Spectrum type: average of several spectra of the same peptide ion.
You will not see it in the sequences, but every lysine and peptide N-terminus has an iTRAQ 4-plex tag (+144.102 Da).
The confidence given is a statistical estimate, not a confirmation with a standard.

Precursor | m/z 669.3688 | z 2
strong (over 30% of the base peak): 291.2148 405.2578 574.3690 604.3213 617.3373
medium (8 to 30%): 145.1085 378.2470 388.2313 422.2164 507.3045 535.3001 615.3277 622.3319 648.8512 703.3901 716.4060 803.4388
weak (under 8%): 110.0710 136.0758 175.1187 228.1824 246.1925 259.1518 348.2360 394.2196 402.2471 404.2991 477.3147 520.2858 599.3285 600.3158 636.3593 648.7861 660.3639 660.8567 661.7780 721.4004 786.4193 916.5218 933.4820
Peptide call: NYLSVPDNK - confident, 99%
PTMs: only the fixed ones
Explained intensity: 74%
Ions assigned:
136.0758,imm Y
145.1085,tag ion
259.1518,b(1)+
291.2148,y(1)+
388.2313,y(2)-NH3+
394.2196,a(2)+
405.2578,y(2)+
422.2164,b(2)+
507.3045,a(3)+
520.2858,y(3)+
535.3001,b(3)+
599.3285,y(4)-H2O+
600.3158,y(4)-NH3+
604.3213,b(4)-H2O+
617.3373,y(4)+
622.3319,b(4)+
660.3639,precursor-H2O++
660.8567,precursor-NH3++
703.3901,b(5)-H2O+
716.4060,y(5)+
721.4004,b(5)+
786.4193,y(6)-NH3+
803.4388,y(6)+
916.5218,y(7)+
933.4820,b(7)+

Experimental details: The biological source of the sample is Plasmodium falciparum. The experiment used HCD for fragmentation.